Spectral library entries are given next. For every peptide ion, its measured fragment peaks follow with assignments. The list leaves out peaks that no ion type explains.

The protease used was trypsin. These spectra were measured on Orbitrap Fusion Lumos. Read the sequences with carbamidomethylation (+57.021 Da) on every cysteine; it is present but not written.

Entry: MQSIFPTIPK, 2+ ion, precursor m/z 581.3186
104.053 = 9561 immonium M
120.081 = 2742 immonium F
129.102 = 1647 y1-H2O
147.112 = 1837 y1
181.097 = 999 int. PT-H2O
199.108 = 787 int. PT
201.124 = 938 int. SI
216.097 = 576 int. QS
226.154 = 1741 y2-H2O
243.079 = 3647 b2-NH3
244.165 = 10000 y2
260.106 = 5542 b2
294.181 = 2421 int. PTI-H2O
312.194 = 959 int. PTI
328.166 = 1633 int. FPT-H2O
329.127 = 2142 b3-H2O
346.176 = 840 int. FPT
347.138 = 2039 b3
348.192 = 1187 int. SIF
357.250 = 661 y3
442.207 = 936 b4-H2O
555.349 = 7207 y5
702.415 = 4482 y6
815.502 = 1919 y7
902.533 = 8921 y8
1012.585 = 1174 y9-H2O
1013.572 = 842 y9-NH3
Estimated probability: 99%

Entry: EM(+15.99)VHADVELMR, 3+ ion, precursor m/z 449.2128
102.055 = 3552 a1
104.052 = 841 immonium M
110.071 = 2413 immonium H
112.087 = 327 immonium R-NH3
158.092 = 704 y1-NH3
175.119 = 5166 y1
209.102 = 640 int. HA
210.126 = 355 y3^2
237.133 = 1306 int. VH
243.133 = 299 int. EL
248.105 = 388 b4-H2O^2
259.075 = 1697 b2-H2O
289.132 = 1935 y2-NH3
306.159 = 5801 y2
324.129 = 1631 int. HAD
341.137 = 808 b6-H2O^2
402.216 = 339 y3-NH3
419.243 = 10000 y3
423.200 = 1600 int. VHAD
495.201 = 2096 b4-H2O
530.276 = 3992 y4-H2O
535.278 = 395 y9^2
548.286 = 8008 y4
566.235 = 1067 b5-H2O
608.795 = 311 y10^2
647.349 = 1909 y5
681.264 = 8228 b6-H2O
699.273 = 443 b6
762.386 = 1602 y6
780.330 = 1674 b7-H2O
833.412 = 2098 y7
909.381 = 649 b8-H2O
970.478 = 1758 y8
Estimated probability: 99%

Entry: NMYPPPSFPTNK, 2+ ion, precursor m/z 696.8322
129.102 = 609 y1-H2O
130.086 = 270 y1-NH3
136.076 = 3308 immonium Y
147.113 = 566 y1
195.112 = 261 int. PP
218.096 = 2905 a2
229.064 = 251 b2-NH3
233.128 = 308 int. YP-CO
246.091 = 2441 b2
261.123 = 252 int. YP
261.155 = 232 y2
314.149 = 153 int. PSF-H2O
332.161 = 161 int. PSF
379.198 = 154 int. PPPS
391.142 = 297 b3-H2O
392.125 = 458 b3-NH3
409.154 = 2922 b3
429.213 = 247 int. PPSF
459.255 = 1499 y4
526.264 = 869 int. PPPSF
606.323 = 531 y5
688.322 = 255 precursor-NH3^2
693.362 = 208 y6
772.395 = 151 y7-H2O
790.412 = 424 y7
869.450 = 242 y8-H2O
870.435 = 158 y8-NH3
887.461 = 7158 y8
966.505 = 244 y9-H2O
967.492 = 271 y9-NH3
984.514 = 10000 y9
1147.587 = 515 y10
Estimated probability: 99%

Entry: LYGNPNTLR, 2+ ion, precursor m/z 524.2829
136.076 = 4004 immonium Y
175.119 = 521 y1
221.092 = 235 int. YG
249.159 = 4319 a2
277.154 = 1178 b2
288.203 = 111 y2
313.151 = 160 int. PNT
334.176 = 364 b3
335.135 = 385 int. YGN
389.248 = 168 y3
448.218 = 137 b4
459.226 = 126 y8-NH3^2
486.265 = 109 y4-NH3
503.296 = 235 y4
583.323 = 399 y5-NH3
600.345 = 5806 y5
714.388 = 1041 y6
754.383 = 432 y7-NH3
771.410 = 10000 y7
934.472 = 3022 y8
Estimated probability: 99%